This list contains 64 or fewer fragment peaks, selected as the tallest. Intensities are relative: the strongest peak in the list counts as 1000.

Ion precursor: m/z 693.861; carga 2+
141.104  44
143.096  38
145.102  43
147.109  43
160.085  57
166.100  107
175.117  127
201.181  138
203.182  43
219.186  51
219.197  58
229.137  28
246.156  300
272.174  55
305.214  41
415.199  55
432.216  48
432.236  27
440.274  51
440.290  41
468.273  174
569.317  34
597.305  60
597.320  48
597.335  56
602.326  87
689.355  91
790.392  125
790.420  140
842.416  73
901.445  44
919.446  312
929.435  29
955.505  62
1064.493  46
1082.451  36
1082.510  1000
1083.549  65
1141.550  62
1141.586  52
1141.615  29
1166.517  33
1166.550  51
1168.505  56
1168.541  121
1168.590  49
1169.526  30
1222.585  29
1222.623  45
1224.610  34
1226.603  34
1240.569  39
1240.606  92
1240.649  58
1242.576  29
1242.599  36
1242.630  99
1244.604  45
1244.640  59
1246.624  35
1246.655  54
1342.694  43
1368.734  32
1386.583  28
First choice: [iTRAQ8plex]-YETSGIGEAR
Estimated confidence: 0.99
Other candidates: n/a
Calculated monoisotopic mass: 1385.7094 Da; Explained intensity: 34%; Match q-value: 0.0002; Protein: Syntaxin binding protein 1 (STXBP1, A0ABI8ALC4); Neutral mass: 1385.707 Da
Identified fragments:
141.104  44 [none]
143.096  38 [none]
145.102  43 [none]
147.109  43 [none]
160.085  57 [none]
166.100  107 [none]
175.117  127 [y1]
201.181  138 [none]
203.182  43 [none]
219.186  51 [none]
219.197  58 [none]
229.137  28 [none]
246.156  300 [y2]
272.174  55 [none]
305.214  41 [tag ion]
415.199  55 [y4-NH3]
432.216  48 [y4]
432.236  27 [none]
440.274  51 [a1]
440.290  41 [none]
468.273  174 [b1]
569.317  34 [a2]
597.305  60 [none]
597.320  48 [b2]
597.335  56 [none]
602.326  87 [y6]
689.355  91 [y7]
790.392  125 [y8]
790.420  140 [none]
842.416  73 [b5]
901.445  44 [y9-H2O]
919.446  312 [y9]
929.435  29 [none]
955.505  62 [b6]
1064.493  46 [none]
1082.451  36 [none]
1082.510  1000 [none]
1083.549  65 [none]
1141.550  62 [b8]
1141.586  52 [none]
1141.615  29 [none]
1166.517  33 [none]
1166.550  51 [none]
1168.505  56 [none]
1168.541  121 [none]
1168.590  49 [none]
1169.526  30 [none]
1222.585  29 [none]
1222.623  45 [none]
1224.610  34 [none]
1226.603  34 [none]
1240.569  39 [none]
1240.606  92 [none]
1240.649  58 [none]
1242.576  29 [none]
1242.599  36 [none]
1242.630  99 [none]
1244.604  45 [none]
1244.640  59 [none]
1246.624  35 [none]
1246.655  54 [none]
1342.694  43 [none]
1368.734  32 [none]
1386.583  28 [none]

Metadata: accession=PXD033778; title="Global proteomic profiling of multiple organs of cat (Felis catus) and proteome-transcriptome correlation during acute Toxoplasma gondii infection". Sampled organism(s): Felis catus. Sample conditions: time: 7 days post-infection. Proteins were proteolysed with trypsin. Note that the instrument was TripleTOF 5600.